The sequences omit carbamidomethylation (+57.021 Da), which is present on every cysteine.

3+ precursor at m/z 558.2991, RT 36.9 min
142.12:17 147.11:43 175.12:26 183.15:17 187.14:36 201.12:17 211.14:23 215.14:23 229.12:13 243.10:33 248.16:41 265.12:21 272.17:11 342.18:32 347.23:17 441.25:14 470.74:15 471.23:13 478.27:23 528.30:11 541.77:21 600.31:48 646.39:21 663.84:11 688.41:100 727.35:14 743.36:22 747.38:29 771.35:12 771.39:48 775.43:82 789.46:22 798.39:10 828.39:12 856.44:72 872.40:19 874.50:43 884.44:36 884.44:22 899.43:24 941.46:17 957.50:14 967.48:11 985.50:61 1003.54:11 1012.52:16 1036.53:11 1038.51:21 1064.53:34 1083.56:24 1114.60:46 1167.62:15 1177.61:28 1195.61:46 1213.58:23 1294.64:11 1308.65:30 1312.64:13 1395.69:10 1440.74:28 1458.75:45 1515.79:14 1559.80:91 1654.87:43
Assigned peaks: 147.11 [y_1 +K] | 248.16 [y_2 +T] | 347.23 [y_3 +V] | 478.27 [y_4 +M] | 688.41 [y_6 +PI] | 789.46 [y_7 +T] | 1458.75 [y_13] | 1559.80 [y_14 +T] | 215.14 [b_2 +IT] | 600.31 [b_6] | 747.38 [b_7 +F] | 884.44 [b_8 +H] | 985.50 [b_9 +T] | 541.77 [b_10^2 +P] | 1195.61 [b_11 +I] | 1440.74 [y_13-H2O] | 771.39 [y_14-H2O^2] | 967.48 [b_9-H2O] | 1064.53 [b_10-H2O] | 1177.61 [b_11-H2O] | 1308.65 [b_12-H2O] | 187.14 [a_2] | 856.44 [a_8] | 183.15 [internal PI-CO] | 201.12 [internal VT] | 211.14 [internal PI] | 342.18 [internal PIM] | 441.25 [internal PIMV]
Top candidate: ITGGRDFHTPIMVTK - 99%
Formula: C74H121N21O21S | Calculated monoisotopic mass: 1671.8767 Da | Precursor error: -0.7 ppm | Source protein: PDZ and LIM domain protein 2 (PDLIM2, Q96JY6) | Organism: Homo sapiens

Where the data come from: Species: Homo sapiens. Conditions of this sample: material: laser-microdissected glomeruli (FFPE kidney biopsy); clinical group: C3 glomerulonephritis. The protease here was trypsin.